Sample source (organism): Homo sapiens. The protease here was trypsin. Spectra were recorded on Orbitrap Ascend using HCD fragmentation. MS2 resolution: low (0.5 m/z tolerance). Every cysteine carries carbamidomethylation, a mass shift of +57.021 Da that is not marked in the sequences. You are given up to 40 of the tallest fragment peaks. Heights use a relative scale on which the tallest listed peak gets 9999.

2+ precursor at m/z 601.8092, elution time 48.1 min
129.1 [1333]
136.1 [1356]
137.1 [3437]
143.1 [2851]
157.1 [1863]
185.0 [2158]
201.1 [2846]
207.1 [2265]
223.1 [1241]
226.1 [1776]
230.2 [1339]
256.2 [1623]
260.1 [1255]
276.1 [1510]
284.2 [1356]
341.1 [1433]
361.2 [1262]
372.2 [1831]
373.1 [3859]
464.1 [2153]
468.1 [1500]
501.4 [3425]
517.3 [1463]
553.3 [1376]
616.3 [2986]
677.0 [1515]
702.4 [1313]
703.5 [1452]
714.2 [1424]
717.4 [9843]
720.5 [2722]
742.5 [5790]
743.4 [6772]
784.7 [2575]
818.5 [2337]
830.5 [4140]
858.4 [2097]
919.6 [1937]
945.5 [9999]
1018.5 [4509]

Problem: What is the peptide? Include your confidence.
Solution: SGIDITDFQAK[Label:13C(6)15N(2)]
Conf.: high
Competing matches: none

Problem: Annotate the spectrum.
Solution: y8 (945.5), y6 (717.4), y7 (830.5), b4 (373.1), y1-H2O (137.1), y4 (501.4), y5 (616.3), y2 (226.1), a3 (230.2), b7 (702.4)